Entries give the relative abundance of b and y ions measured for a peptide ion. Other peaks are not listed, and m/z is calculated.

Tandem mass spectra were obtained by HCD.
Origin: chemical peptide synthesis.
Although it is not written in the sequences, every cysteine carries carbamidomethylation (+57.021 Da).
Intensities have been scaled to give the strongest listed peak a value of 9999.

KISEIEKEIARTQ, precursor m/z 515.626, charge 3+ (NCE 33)
-----
147.076   5625 (y1)
242.186   1041 (b2)
248.124   833 (y2)
294.677   208 (y5^2)
404.225   1458 (y3)
423.246   2291 (y7^2)
458.261   625 (b4)
475.262   6042 (y4)
479.266   1458 (b8^2)
487.767   1041 (y8^2)
535.808   417 (b9^2)
544.309   1458 (y9^2)
571.345   1458 (b5)
588.346   6668 (y5)
608.830   833 (y10^2)
652.346   9999 (y11^2)
699.901   1250 (b12^2)
700.388   2500 (b6)
708.888   6042 (y12^2)
717.389   6876 (y6)
828.483   625 (b7)
845.484   1667 (y7)
974.527   1041 (y8)
-----

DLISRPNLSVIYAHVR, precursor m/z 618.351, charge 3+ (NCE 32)
-----
175.119   1300 (y1)
206.127   400 (y3^2)
229.118   3401 (b2)
241.645   400 (y4^2)
274.187   500 (y2)
323.177   1200 (y5^2)
342.202   600 (b3)
379.719   1800 (y6^2)
398.719   200 (b7^2)
411.246   1400 (y3)
429.253   300 (y7^2)
455.261   700 (b8^2)
472.769   200 (y8^2)
482.283   3999 (y4)
498.777   900 (b9^2)
548.311   400 (b10^2)
585.336   700 (b5)
586.333   100 (y10^2)
634.859   200 (y11^2)
645.347   9999 (y5)
712.910   500 (y12^2)
756.426   7099 (y13^2)
758.431   8197 (y6)
796.431   1500 (b7)
812.968   9901 (y14^2)
857.499   2199 (y7)
909.515   800 (b8)
944.531   1200 (y8)
996.547   2800 (b9)
1057.615   100 (y9)
1095.616   3401 (b10)
1208.700   700 (b11)
1268.711   400 (y11)
-----

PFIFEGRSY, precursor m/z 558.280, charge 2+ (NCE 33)
-----
182.081   200 (y1)
245.128   8197 (b2)
269.113   300 (y2)
358.213   1300 (b3)
482.236   2600 (y4)
505.281   100 (b4)
611.278   2500 (y5)
758.347   9999 (y6)
871.431   9999 (y7)
1018.499   4599 (y8)
-----

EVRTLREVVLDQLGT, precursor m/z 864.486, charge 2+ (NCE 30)
-----
385.219   200 (b3)
418.230   200 (y4)
541.819   300 (b9^2)
598.362   500 (b10^2)
655.875   9999 (b11^2)
719.904   800 (b12^2)
750.431   100 (y13^2)
755.452   200 (b6)
776.446   600 (b13^2)
799.965   3200 (y14^2)
804.957   800 (b14^2)
1310.743   100 (b11)
1343.753   200 (y12)
-----